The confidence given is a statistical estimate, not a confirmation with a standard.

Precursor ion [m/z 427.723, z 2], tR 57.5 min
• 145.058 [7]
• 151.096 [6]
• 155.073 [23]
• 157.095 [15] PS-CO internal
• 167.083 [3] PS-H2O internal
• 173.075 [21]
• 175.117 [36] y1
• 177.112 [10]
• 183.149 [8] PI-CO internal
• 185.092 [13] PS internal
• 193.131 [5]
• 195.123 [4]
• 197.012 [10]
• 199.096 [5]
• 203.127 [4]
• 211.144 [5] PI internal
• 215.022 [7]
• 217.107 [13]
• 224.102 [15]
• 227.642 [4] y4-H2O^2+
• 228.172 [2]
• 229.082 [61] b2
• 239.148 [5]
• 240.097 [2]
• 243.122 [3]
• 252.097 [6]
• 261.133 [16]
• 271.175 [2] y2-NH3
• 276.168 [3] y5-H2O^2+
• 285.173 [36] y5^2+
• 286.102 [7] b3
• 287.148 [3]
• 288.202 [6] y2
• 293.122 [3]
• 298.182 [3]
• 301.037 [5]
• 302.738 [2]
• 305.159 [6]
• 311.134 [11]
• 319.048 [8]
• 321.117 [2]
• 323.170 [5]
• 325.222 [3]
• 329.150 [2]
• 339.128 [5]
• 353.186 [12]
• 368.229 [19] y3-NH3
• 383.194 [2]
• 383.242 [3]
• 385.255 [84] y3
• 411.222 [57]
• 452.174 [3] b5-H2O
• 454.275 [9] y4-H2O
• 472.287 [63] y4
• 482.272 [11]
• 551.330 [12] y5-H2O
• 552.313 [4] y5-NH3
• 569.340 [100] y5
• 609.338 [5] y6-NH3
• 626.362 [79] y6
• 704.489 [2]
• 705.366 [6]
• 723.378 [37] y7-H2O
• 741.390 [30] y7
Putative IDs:
#1 [+42.0106]-ADGPSPIR | firm
Chemical formula: C36H59N11O13; Calculated monoisotopic mass: 853.4294 Da; Share of listed intensity explained: 67%; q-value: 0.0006; Organism: Chlamydomonas reinhardtii; Stretches of unproven order: none

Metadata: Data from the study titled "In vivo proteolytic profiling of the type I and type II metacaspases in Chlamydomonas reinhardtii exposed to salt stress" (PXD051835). Sample from Chlamydomonas reinhardtii. The protease here was trypsin. Note that the instrument was Q Exactive HF.